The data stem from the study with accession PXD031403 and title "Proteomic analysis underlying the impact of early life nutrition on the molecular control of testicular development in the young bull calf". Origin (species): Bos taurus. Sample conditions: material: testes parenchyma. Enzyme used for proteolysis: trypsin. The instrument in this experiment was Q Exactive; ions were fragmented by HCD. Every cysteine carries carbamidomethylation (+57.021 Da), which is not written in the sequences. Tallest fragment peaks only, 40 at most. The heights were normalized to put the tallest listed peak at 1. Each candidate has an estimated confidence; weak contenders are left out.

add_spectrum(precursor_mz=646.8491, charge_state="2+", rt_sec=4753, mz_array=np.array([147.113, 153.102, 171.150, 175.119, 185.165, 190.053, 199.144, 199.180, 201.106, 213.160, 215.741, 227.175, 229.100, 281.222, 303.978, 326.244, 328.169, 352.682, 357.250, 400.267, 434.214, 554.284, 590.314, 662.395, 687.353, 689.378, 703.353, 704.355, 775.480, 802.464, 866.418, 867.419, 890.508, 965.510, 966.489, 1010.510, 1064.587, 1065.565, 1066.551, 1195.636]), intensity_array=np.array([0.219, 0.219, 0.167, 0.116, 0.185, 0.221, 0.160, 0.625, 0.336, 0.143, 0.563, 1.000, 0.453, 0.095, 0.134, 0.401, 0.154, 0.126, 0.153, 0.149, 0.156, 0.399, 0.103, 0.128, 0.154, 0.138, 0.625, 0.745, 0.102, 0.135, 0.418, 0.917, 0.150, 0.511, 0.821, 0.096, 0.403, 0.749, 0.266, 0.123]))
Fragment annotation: y1 (147.113) | y5 (590.314) | y6 (689.378) | y7 (802.464) | y9 (1064.587) | y10 (1195.636) | b2 (229.100) | b3 (328.169) | a2 (201.106)
Assignment: PMVYLVNLSEK (prob. 90%)
PTMs: none
Formula: C59H97N13O17S
Calculated mass: 1291.6846 Da
Precursor error: -0.7 ppm
Bond coverage: 7 of 10
Stretches of unproven order: N7-E10